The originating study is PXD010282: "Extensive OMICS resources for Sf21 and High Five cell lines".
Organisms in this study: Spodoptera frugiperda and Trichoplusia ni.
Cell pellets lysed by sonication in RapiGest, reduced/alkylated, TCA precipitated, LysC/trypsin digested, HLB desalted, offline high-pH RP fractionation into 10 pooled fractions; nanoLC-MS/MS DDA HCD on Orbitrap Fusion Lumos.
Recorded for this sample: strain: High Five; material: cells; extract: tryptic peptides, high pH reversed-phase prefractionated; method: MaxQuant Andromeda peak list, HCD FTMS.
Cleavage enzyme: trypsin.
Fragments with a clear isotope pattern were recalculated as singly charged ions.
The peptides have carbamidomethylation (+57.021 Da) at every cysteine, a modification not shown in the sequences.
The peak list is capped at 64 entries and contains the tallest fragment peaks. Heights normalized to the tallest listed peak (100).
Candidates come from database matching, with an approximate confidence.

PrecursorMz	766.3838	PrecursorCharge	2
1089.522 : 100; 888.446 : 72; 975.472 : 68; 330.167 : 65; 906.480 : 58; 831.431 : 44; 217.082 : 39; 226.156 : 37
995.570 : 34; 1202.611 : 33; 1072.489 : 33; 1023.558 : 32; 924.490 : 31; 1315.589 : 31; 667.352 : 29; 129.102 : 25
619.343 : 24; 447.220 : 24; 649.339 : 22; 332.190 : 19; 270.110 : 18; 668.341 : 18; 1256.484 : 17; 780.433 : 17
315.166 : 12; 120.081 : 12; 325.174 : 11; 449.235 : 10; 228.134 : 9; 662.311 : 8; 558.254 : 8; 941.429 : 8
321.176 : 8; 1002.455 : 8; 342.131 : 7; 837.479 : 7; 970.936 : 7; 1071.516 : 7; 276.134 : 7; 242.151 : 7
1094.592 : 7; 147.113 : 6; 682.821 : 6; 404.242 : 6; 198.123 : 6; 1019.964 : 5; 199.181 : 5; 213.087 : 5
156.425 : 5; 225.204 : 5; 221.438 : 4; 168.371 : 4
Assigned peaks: 147.113 y1, 321.176 y3, 449.235 y4, 619.343 y6, 831.431 y8, 888.446 y9, 975.472 y10, 1089.522 y11, 1202.611 y12, 217.082 b2, 330.167 b3, 129.102 y1-H2O, 1071.516 y11-H2O, 1072.489 y11-NH3, 649.339 y13-H2O(2+), 213.087 int PD, 228.134 int IN, 242.151 int LQ, 270.110 int GPD, 315.166 int INS
Ranked matches:
1. TDIINSGPDGLQSSK | almost certain, 99%
Mods: none; Molecular formula: C63H106N18O26; Calculated monoisotopic mass: 1530.7526 Da; Error: +0.3 ppm; Intensity explained: 56%; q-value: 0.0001; Source protein: Nucleosome-remodeling factor subunit NURF301 isoform X1 (LOC113508019, A0A7E5X274); Neutral mass: 1530.753 Da